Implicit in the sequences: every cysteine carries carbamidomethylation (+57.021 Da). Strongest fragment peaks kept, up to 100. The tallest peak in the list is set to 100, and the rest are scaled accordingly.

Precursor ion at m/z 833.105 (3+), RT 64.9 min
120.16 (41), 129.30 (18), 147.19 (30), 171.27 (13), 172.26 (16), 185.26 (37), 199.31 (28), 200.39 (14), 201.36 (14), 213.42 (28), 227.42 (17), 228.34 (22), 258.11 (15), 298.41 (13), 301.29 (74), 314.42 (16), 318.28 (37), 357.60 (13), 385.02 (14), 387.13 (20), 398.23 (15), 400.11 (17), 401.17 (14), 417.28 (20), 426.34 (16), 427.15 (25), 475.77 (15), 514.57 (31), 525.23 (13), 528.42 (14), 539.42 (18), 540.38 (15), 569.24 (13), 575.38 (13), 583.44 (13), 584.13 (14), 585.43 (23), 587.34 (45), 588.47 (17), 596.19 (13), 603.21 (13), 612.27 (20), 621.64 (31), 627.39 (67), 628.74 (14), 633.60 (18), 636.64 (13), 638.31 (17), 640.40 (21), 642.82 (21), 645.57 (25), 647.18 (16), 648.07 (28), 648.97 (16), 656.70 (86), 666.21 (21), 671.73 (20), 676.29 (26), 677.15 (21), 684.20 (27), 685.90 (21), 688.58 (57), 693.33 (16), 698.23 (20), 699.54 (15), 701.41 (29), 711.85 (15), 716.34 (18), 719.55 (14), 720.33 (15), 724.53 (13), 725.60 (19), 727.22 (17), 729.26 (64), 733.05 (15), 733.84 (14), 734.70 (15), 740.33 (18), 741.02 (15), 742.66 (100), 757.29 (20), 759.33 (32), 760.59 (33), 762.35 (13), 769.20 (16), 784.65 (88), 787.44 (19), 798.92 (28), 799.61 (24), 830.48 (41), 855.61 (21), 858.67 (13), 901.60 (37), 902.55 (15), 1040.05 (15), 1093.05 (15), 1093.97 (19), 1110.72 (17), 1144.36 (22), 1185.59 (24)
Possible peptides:
1. EQASHLGGAVFSGAGNIAAATGLVK(carb)K (prob. 0.80)
2. EQASHLGGAVFSGAGNIAAATGLVKK(carb) (prob. 0.10)
Organism: Mus musculus
Precursor neutral mass: 2496.293 Da
Matched peaks for the leading candidate:
* 147.19 = y1
* 318.28 = y2
* 417.28 = y3
* 587.34 = y5
* 688.58 = y6
* 759.33 = y7
* 830.48 = y8
* 901.60 = y9
* 1185.59 = y12
* 258.11 = b2
* 426.34 = b9++
* 475.77 = b10++
* 621.64 = b13++
* 656.70 = b14++
* 742.66 = b16++
* 798.92 = b17++
* 784.65 = b25+++
* 1110.72 = y11-H2O
* 398.23 = b4-H2O
* 301.29 = a3
* 120.16 = immonium F
* 588.47 = y5 isotope
* 902.55 = y9 isotope

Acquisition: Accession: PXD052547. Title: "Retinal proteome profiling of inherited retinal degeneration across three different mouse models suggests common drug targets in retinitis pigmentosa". Species: Mus musculus. The study profiles the retinal proteome of three inherited retinal degeneration mouse models (rd10, RhoP23H/WT and Rpe65 knockout) against age- and sex-matched wild-type mice to find shared disease pathways and drug targets in retinitis pigmentosa. Cohorts were raised at two institutions and measured in three facilities with data-dependent or data-independent acquisition. The runs here are P23H heterozygous retinas from one data-dependent acquisition cohort. Digestion protease: trypsin. Mass spectrometer: Orbitrap Fusion Lumos. Fragmentation method: HCD. MS2 resolution: low (0.5 m/z tolerance).